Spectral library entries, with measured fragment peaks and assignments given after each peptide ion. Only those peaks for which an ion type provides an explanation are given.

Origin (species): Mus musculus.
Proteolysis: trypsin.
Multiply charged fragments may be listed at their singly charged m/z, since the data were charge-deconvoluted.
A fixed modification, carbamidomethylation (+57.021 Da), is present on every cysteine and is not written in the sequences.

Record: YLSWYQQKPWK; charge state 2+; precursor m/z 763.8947
136.076:100 imm. Y
249.160:85 a2
1250.636:76 y9
977.520:59 y7
430.244:51 y3
277.155:37 b2
129.102:35 y1-H2O
159.091:35 imm. W
147.113:32 y1
274.119:29 int SW
1163.601:29 y8
1526.775:28 prec
246.124:21 int SW-CO
558.342:17 y4
130.086:17 y1-NH3
173.129:16 int LS-CO
797.434:16 y6-NH3
814.461:16 y6
284.139:15 int PW
101.071:14 imm. Q
364.188:14 b3
292.129:13 int YQ
201.123:13 int LS
420.186:12 int YQQ
333.192:12 y2
686.404:11 y5
346.172:8 b3-H2O
437.181:8 int SWY
Certainty: very high

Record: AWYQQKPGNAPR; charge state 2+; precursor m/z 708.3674
611.325:100 y6
1158.599:48 y10
258.123:45 b2
867.479:30 y8
739.421:29 y7
995.539:25 y9
136.075:17 imm. Y
292.129:15 int YQ
978.514:14 y9-NH3
175.119:13 y1
230.129:12 a2
421.186:10 b3
1141.571:7 y10-NH3
1344.680:7 y11
272.171:6 y2
850.456:6 y8-NH3
257.160:5 int QK
420.186:5 int YQQ
101.071:4 imm. Q
594.301:4 y6-NH3
549.245:4 b4
677.297:3 b5
257.124:3 int QQ
1327.647:3 y11-NH3
343.208:3 y3
Certainty: high

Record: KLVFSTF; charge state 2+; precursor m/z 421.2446
120.081:100 imm. F
166.086:65 y1
267.134:11 y2
341.255:11 b3
249.122:10 y2-H2O
488.324:9 b4
676.404:7 b6
575.357:6 b5
323.243:6 b3-H2O
557.349:6 b5-H2O
324.226:5 b3-NH3
213.160:4 int LV
189.087:4 int ST
648.405:3 a6
219.149:3 int VF-CO
242.186:3 b2
247.143:2 int VF
Certainty: high